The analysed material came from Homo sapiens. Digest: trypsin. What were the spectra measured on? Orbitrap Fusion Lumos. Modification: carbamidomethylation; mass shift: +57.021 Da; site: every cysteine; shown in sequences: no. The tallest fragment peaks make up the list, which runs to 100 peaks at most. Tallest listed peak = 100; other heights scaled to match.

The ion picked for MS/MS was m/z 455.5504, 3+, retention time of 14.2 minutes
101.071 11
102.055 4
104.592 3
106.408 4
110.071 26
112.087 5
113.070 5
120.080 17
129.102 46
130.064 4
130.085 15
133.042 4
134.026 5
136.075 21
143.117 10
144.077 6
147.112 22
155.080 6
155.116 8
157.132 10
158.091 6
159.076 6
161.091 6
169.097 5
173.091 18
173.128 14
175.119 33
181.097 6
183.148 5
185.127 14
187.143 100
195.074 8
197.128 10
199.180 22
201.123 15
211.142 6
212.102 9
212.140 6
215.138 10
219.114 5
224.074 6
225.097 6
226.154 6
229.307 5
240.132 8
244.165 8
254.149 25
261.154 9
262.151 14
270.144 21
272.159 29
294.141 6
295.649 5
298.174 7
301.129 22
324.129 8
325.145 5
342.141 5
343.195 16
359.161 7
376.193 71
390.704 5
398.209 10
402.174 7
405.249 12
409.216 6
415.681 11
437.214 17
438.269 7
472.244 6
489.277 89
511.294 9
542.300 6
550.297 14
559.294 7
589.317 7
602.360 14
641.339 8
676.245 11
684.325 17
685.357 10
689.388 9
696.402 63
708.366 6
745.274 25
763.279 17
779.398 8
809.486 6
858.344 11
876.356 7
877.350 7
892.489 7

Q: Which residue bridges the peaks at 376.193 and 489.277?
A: The residue mass of leucine or isoleucine (L/I) is 113.084, which matches the gap of 113.084.

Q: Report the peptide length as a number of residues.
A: 12 residues in total.

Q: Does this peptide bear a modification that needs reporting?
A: No modification to report.

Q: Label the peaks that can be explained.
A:
- y1 +R, 175.119
- y2 +S, 262.151
- y3 +N, 376.193
- y4 +L, 489.277
- y5 +L, 602.360
- y6 +S, 689.388
- b2 +YH, 301.129
- b3 +T, 402.174
- b6 +CGG, 676.245
- b7 +S, 763.279
- b8 +L, 876.356
- y1-NH3, 158.091
- y3-NH3, 359.161
- y4-NH3, 472.244
- b7-H2O, 745.274
- b8-H2O, 858.344
- imm. H, 110.071
- imm. R-NH3, 112.087
- imm. C(cam), 133.042
- imm. Y, 136.075

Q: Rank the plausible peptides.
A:
#1 YHTCGGSLLNSR	0.99